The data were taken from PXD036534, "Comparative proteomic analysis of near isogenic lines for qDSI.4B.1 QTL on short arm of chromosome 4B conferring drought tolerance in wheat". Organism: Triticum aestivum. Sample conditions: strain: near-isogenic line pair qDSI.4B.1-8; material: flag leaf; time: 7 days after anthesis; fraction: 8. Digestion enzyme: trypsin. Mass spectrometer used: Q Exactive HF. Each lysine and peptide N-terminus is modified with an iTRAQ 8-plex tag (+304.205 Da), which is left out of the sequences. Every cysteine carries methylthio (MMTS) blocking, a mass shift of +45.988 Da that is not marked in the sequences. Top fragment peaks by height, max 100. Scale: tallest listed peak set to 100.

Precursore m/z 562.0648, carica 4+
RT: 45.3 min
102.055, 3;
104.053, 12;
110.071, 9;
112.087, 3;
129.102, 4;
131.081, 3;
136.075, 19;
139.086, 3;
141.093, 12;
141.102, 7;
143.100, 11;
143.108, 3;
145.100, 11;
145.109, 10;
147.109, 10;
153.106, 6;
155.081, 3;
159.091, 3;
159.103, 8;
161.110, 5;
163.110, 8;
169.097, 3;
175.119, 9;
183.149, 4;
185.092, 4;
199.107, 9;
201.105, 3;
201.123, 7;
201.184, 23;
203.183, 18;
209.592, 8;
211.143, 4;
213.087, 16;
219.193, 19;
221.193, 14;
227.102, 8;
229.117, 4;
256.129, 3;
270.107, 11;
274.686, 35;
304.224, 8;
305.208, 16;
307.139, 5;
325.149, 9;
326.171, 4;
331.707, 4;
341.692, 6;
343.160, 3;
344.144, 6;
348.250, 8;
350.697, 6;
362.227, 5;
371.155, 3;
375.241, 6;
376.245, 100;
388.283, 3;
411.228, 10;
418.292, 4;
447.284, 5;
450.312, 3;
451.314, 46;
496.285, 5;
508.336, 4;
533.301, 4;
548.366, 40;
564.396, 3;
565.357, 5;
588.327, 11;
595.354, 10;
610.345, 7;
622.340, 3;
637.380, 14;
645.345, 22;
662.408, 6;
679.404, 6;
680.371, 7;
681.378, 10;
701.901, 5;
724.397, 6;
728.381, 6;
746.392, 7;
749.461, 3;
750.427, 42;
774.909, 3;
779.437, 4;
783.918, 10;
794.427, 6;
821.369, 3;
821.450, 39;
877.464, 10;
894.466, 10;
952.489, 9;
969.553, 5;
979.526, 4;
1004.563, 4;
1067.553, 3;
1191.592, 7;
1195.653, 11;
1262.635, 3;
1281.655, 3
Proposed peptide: APDGTPEIRPLDMPK (0.99)
Calculated monoisotopic mass: 2244.2398 Da; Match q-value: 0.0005; Neutral mass: 2244.230 Da; Residues whose order the peaks leave open: P2-D3, I8-R9, P10-L11
Peak assignments:
102.055 → immonium E
104.053 → immonium M
112.087 → immonium R-17
256.129 → internal GTP
270.107 → internal PDG
274.686 → y2^2
305.208 → whole tag
326.171 → internal PLD
348.250 → a1
371.155 → internal PDGT
376.245 → b1
451.314 → y1
496.285 → internal PEIR
548.366 → y2
588.327 → b3
637.380 → y8^2
645.345 → b4
679.404 → y3
701.901 → y9^2
728.381 → b5-18
746.392 → b5
750.427 → y10^2
774.909 → b12-18^2
783.918 → b12^2
794.427 → y4
1004.563 → y6
1067.553 → b8-18